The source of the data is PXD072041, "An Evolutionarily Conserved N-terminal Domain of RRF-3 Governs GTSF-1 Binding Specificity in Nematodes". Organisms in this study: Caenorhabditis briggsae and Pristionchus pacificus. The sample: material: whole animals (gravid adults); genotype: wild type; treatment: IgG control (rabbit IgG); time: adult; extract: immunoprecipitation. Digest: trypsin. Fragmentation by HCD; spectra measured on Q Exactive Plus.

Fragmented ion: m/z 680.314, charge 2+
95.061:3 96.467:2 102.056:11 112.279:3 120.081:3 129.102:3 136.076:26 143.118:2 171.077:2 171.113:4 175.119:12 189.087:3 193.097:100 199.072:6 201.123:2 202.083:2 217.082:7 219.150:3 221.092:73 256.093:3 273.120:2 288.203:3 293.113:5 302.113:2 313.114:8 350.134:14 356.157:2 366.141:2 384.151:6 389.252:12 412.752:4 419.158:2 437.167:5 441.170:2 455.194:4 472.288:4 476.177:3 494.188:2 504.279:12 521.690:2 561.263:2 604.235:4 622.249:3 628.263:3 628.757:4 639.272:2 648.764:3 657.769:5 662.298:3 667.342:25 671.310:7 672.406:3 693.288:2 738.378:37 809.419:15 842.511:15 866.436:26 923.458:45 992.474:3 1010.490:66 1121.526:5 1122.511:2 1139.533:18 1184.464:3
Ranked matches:
  GYESGGAAYDTIR, very high
Chemical formula: C58H86N16O22
Monoisotopic mass: 1358.6103 Da
Explained intensity: 84%
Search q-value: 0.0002
Protein's organism: Pristionchus pacificus
Precursor neutral mass: 1358.613 Da
Stretches of unproven order: G1-Y2
Peak labels: 102.056 (E immonium); 136.076 (Y immonium); 175.119 (y1+); 189.087 (internal ES-CO); 193.097 (a2+); 199.072 (internal ES-H2O); 202.083 (internal SGG); 217.082 (internal ES); 221.092 (b2+); 273.120 (internal SGGA); 288.203 (y2+); 293.113 (internal YE); 350.134 (b3+); 389.252 (y3+); 419.158 (b4-H2O+); 437.167 (b4+); 476.177 (b5-H2O+); 494.188 (b5+); 504.279 (y4+); 561.263 (y11-H2O++); 604.235 (b7-H2O+); 622.249 (b7+); 667.342 (y5+); 671.310 (p-H2O++); 693.288 (b8+); 738.378 (y6+); 809.419 (y7+); 866.436 (y8+); 923.458 (y9+); 992.474 (y10-H2O+); 1010.490 (y10+); 1121.526 (y11-H2O+); 1122.511 (y11-NH3+); 1139.533 (y11+)